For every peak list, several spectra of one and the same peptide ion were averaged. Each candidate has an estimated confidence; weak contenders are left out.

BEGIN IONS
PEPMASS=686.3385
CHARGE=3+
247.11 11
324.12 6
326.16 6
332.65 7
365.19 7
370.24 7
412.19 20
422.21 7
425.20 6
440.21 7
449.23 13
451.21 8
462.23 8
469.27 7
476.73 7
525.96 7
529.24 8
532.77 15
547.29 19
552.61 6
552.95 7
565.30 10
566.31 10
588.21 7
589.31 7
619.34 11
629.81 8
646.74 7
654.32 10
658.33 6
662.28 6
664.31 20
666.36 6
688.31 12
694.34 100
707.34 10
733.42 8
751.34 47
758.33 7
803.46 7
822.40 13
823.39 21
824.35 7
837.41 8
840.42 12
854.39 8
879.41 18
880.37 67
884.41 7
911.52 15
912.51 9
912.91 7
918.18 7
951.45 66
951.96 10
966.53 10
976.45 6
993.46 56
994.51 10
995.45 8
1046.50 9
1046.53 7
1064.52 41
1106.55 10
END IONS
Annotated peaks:
y3 +WEK 462.23
y5 +MA 664.31
y5^2 332.65
y6 +S 751.34
y7 +E 880.37
y8 +L 993.46
y9 +L 1106.55
b3 +HLN 365.19
b5 +SL 565.30
b6 +E 694.34
b7 +E 823.39
b7^2 412.19
b8 +Q 951.45
b9 +L 1064.52
b9^2 532.77
b10^2 +L 589.31
y8-NH3 976.45
y16-NH3^2 951.96
b5-H2O 547.29
b9-H2O 1046.53
a6 666.36
Leading candidate: HLNSLEEQLLESMAWEK [more likely than not, 80%]; or HLNSLEEQILESMAWEK [less likely, 15%]

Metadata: In terms of species, the sample is from Zea mays. Fragmentation | CID.